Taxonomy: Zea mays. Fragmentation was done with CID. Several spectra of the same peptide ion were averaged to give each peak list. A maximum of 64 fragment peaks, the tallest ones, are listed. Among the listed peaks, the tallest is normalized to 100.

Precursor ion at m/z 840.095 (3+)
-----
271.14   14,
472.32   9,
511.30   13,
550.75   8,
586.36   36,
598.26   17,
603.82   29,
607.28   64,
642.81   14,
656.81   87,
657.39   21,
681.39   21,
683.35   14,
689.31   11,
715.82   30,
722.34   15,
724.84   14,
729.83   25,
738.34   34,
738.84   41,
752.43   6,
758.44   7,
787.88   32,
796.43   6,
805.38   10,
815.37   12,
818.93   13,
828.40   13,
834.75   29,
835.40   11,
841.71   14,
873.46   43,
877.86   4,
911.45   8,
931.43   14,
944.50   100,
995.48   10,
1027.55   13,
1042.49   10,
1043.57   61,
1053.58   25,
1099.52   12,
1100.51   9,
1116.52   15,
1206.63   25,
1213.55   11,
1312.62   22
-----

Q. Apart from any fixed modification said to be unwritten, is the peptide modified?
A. The answer is no.

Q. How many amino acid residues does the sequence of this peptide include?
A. Length: 24 residues.

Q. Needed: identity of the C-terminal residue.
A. R = arginine.

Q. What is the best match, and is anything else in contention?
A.
1. RPTGVAVDDMGNVYVADTANLAIR (99%)

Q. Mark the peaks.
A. 944.50 [y9]; 656.81 [b13(2+)]; 607.28 [b12(2+)]; 1043.57 [y10]; 873.46 [y8]; 738.84 [b14(2+) M+1]; 586.36 [y5]; 738.34 [b14(2+)]; 787.88 [b15(2+)]; 603.82 [y11(2+)]; 729.83 [b14-NH3(2+)]; 1206.63 [y11]; 1312.62 [b13]; 657.39 [y6]; 681.39 [b7]; 598.26 [b12-H2O(2+)]; 271.14 [int. GNV]; 931.43 [b18(2+)]; 1213.55 [b12]; 995.48 [y19-H2O(2+)]; 1042.49 [b10]; 472.32 [y4]; 911.45 [b9]; 758.44 [y7]; 796.43 [b8]

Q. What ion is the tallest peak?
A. The ion at m/z 944.50 is y9, corresponding to the last 9 residues (ADTANLAIR), charge 1+.